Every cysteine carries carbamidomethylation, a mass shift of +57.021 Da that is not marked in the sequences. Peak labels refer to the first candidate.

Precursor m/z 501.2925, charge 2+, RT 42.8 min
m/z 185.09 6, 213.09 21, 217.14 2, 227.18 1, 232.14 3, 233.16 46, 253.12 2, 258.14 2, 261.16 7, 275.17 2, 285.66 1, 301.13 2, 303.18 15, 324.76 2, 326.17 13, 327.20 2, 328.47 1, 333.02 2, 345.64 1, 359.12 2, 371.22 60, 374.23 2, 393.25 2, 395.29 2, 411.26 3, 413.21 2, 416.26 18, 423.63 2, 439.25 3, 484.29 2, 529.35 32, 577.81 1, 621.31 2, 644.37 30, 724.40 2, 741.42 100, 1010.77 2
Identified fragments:
185.09 internal PD-CO
213.09 internal PD
227.18 internal LI
232.14 y2
233.16 a2
261.16 b2
303.18 y3
326.17 internal LPD
371.22 y7++
416.26 y4
439.25 internal LPDL
529.35 y5
644.37 y6
724.40 y7-NH3
741.42 y7
Proposed peptide: FLPDLIAGR
Posterior probability: 99%
Molecular formula: C47H76N12O12
Calculated mass: 1000.5706 Da
Mass error: -0.1 ppm
Matched intensity: 90%
Bond coverage: 6 of 8
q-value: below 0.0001
Source protein: Isovaleryl-CoA dehydrogenase-like protein (CTHT_0013310, G0S1E5)
Position in protein: 159-167
Neutral mass: 1000.570 Da
Residues the ladder does not order: F1-L2, G8-R9

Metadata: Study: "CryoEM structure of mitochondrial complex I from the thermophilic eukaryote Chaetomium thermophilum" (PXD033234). The sample comes from Thermochaetoides thermophila. The sample: material: purified mitochondrial complex I. The protease used was trypsin. Instrument: Orbitrap Fusion Lumos (fragmentation by HCD).